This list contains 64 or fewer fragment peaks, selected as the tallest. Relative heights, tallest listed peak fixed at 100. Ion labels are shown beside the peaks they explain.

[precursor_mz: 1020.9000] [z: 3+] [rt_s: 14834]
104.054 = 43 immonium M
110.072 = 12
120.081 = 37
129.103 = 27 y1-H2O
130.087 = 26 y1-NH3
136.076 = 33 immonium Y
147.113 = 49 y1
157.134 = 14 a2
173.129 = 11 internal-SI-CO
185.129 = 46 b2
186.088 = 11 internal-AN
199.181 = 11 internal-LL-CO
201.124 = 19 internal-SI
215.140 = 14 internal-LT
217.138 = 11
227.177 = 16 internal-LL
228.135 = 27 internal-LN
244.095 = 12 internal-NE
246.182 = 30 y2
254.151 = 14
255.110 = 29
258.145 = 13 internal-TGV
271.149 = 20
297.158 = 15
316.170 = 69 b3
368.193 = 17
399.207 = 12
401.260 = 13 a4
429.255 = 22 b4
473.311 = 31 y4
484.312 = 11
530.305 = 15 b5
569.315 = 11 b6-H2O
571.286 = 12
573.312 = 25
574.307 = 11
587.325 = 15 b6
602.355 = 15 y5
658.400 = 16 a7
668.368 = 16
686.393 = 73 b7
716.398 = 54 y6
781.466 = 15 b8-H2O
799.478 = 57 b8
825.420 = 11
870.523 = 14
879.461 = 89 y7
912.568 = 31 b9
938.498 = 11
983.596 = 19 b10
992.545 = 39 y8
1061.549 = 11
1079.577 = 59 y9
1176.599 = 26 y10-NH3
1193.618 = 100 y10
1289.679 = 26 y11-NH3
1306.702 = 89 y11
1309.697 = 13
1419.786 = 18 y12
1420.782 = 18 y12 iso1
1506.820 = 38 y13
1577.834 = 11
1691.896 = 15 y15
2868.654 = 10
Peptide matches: {"LAMLTGVLLANGTLNASILNSLYNENLVK as its M+1 isotope": "75%", "LAMLTGVLLAN(deam)GTLNASILNSLYNENLVK": "15%"}
Measured neutral mass: 3059.678 Da (M+1 peak)

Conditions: Biological source: Homo sapiens. Recorded for this sample: material: cells; extract: HLA class I bound peptides (immunoprecipitation); fraction: SCX fraction 3. The fragmentation method was HCD.